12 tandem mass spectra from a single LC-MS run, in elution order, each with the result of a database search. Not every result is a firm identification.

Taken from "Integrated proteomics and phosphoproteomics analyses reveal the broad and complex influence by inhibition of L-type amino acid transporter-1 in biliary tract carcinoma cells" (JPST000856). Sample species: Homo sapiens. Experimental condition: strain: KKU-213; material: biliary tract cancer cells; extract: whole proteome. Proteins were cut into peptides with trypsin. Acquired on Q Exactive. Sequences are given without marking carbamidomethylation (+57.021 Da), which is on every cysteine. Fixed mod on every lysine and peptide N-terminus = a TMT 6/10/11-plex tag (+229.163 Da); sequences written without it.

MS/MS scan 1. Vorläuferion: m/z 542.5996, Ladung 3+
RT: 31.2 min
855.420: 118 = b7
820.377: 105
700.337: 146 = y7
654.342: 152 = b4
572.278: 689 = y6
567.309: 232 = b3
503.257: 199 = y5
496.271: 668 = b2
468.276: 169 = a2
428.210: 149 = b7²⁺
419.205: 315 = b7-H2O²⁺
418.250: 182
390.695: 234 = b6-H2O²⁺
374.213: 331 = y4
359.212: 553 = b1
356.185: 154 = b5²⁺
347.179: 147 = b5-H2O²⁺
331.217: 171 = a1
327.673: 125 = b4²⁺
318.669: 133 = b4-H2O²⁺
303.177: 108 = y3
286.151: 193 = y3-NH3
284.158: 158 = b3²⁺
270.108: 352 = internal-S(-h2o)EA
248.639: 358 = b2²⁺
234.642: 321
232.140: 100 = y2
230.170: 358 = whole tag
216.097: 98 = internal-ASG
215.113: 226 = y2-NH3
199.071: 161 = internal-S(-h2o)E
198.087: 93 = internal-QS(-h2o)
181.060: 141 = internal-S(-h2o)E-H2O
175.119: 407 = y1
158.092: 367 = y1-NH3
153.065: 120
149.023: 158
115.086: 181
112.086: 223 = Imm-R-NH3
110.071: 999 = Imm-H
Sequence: EHASGSGAQS(-h2o)EAAGR
P(correct): 85%
Could also be: something unlisted, probability 15%
Theoretical neutral mass: 1624.7756 Da; Bonds covered: 13 of 14

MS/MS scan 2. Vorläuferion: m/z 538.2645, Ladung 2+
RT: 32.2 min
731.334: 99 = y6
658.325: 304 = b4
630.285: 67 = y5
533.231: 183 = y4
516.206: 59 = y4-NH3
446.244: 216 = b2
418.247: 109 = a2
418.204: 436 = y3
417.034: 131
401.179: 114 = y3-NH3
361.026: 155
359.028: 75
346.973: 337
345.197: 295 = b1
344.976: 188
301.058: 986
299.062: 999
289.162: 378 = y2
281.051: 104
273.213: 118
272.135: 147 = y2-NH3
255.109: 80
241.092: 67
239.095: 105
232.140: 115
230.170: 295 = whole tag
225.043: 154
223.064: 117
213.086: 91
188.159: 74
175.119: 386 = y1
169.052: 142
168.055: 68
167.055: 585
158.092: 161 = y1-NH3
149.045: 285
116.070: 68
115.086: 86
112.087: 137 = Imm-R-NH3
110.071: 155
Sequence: DTPN(deam)ENR
P(correct): 99%
Theoretical neutral mass: 1074.5145 Da; Bonds covered: 6 of 6

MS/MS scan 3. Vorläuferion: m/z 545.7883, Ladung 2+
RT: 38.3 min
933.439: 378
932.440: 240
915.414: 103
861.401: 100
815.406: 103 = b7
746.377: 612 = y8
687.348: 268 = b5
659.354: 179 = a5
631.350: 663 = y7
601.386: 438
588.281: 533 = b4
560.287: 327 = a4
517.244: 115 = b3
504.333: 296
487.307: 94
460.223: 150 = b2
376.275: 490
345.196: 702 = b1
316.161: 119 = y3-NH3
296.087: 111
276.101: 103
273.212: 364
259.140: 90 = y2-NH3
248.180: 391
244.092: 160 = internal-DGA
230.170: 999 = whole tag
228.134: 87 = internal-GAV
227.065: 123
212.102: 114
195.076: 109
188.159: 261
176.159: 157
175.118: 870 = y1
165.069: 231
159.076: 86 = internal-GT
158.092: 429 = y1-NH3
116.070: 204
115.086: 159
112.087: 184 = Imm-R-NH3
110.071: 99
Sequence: N(deam)DGAVAGTR
P(correct): 99%
Theoretical neutral mass: 1089.5617 Da; Bonds covered: 7 of 8

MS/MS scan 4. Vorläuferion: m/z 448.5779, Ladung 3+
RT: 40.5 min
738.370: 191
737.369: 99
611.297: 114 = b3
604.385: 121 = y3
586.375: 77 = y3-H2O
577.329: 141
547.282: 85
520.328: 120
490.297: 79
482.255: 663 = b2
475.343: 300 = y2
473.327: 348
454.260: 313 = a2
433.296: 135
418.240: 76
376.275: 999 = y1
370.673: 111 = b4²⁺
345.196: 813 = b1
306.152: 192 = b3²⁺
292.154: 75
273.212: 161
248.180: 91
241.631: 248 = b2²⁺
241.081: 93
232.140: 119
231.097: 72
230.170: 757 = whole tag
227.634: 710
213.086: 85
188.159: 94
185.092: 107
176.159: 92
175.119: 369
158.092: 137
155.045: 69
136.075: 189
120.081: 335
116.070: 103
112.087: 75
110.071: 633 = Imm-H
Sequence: N(deam)HEEEVK
P(correct): 99%
Theoretical neutral mass: 1342.7134 Da; Bonds covered: 6 of 6

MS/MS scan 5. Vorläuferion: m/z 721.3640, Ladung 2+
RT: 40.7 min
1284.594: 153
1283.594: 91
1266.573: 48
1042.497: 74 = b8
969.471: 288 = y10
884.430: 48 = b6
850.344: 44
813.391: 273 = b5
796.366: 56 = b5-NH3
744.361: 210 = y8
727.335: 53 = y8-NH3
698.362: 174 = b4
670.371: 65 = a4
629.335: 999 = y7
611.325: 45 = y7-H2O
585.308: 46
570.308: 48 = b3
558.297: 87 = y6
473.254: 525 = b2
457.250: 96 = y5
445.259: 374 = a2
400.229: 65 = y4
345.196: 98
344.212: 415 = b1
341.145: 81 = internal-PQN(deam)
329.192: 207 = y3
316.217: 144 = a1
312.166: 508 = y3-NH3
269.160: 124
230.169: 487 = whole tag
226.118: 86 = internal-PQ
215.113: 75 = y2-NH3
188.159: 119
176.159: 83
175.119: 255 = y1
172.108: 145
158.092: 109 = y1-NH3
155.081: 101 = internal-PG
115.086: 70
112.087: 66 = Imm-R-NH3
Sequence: NEPQN(deam)ATGAPGR
P(correct): 99%
Theoretical neutral mass: 1440.7160 Da; Bonds covered: 10 of 11

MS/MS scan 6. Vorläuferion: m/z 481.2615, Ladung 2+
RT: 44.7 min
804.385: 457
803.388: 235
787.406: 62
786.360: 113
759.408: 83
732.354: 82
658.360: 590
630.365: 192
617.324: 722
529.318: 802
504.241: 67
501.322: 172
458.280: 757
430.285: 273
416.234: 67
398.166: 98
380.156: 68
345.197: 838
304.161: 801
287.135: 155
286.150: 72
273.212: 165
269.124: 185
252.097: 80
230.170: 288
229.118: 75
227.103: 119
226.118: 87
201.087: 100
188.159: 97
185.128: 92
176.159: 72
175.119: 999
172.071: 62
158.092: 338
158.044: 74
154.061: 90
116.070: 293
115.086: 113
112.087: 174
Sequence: none found

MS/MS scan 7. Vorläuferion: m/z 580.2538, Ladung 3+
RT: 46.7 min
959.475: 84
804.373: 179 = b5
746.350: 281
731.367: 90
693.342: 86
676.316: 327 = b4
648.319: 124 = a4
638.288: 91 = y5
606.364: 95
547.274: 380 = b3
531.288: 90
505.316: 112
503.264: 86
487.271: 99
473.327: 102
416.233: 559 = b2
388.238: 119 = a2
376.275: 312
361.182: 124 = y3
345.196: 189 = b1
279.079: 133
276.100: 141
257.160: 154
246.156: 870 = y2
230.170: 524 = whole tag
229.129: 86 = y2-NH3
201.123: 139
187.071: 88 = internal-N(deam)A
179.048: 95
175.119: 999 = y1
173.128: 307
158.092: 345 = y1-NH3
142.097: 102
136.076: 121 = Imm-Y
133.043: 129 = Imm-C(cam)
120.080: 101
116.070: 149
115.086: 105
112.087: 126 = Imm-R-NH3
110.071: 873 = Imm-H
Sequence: DAMEQCHNYN(deam)AR
P(correct): 98%
Theoretical neutral mass: 1737.7402 Da; Bonds covered: 9 of 11

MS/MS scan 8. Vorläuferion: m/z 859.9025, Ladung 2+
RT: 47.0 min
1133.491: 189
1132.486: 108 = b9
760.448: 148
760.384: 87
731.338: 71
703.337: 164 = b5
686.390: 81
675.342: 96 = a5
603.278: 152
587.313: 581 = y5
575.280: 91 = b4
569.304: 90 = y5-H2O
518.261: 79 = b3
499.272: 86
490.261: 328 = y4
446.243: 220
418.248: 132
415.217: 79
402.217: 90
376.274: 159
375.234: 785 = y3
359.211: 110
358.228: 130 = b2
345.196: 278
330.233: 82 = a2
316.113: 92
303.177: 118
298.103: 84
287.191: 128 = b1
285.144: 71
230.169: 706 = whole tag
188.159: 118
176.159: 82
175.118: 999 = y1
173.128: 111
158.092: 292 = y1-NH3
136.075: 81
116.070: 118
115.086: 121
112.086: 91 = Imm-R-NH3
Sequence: GACGQGQEDPN(deam)SLR
P(correct): 99%
Theoretical neutral mass: 1717.7893 Da; Bonds covered: 9 of 13

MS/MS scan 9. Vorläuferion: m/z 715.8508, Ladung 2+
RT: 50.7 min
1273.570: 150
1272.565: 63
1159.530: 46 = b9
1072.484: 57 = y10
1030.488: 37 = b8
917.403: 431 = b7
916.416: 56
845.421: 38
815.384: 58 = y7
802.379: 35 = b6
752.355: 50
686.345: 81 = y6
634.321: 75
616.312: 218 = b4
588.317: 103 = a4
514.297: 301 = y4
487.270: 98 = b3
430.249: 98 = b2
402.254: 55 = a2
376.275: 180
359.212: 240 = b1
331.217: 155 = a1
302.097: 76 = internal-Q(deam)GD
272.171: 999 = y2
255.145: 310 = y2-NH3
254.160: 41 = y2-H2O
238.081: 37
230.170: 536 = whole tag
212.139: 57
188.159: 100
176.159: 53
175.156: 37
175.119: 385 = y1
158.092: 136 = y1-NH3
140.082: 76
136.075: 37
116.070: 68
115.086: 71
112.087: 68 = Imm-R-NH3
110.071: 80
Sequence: EAGEQ(deam)GDIEPR
P(correct): 99%
Theoretical neutral mass: 1429.6888 Da; Bonds covered: 10 of 10

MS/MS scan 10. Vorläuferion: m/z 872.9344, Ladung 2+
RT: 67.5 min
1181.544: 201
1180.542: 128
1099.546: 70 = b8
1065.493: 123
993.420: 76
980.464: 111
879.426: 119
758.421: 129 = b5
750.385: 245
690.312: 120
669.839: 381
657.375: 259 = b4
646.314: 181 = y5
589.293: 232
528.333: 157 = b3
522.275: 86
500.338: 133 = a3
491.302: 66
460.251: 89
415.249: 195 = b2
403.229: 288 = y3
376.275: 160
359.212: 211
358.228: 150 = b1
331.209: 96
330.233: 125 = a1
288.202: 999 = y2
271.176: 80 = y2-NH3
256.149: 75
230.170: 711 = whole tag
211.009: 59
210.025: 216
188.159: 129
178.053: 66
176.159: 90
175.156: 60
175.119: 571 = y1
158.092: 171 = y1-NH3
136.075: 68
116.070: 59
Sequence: QGIETPEDQN(deam)DLR
P(correct): 95%
Theoretical neutral mass: 1743.8478 Da; Bonds covered: 9 of 12

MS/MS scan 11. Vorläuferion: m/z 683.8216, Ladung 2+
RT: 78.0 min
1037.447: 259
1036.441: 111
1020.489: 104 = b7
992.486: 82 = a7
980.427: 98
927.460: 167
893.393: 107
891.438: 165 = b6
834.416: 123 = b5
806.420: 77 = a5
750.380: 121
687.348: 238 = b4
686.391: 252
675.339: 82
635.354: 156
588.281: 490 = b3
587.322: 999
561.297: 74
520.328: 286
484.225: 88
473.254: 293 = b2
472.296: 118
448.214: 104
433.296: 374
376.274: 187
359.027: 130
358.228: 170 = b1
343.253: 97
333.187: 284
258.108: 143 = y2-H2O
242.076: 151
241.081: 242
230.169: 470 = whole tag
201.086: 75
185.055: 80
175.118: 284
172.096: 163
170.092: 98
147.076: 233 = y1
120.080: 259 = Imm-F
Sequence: QN(deam)DVFGEAEQ
P(correct): 98%
Theoretical neutral mass: 1365.6251 Da; Bonds covered: 8 of 9

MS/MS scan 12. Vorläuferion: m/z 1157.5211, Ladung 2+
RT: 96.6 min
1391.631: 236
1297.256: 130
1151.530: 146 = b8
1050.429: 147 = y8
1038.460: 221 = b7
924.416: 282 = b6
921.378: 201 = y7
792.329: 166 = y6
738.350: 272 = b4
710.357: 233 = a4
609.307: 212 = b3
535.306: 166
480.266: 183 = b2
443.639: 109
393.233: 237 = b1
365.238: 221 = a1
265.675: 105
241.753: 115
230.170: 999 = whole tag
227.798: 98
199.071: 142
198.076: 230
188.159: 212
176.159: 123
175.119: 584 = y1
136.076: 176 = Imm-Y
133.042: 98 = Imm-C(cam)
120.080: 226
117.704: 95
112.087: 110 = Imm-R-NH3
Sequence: YSEEAN(deam)NLIEECEQAER
P(correct): 90%
Could also be: YSEEANN(deam)LIEECEQAER, probability 5%
Positional isomers that this scan does not fully resolve.
Theoretical neutral mass: 2313.0270 Da; Bonds covered: 11 of 16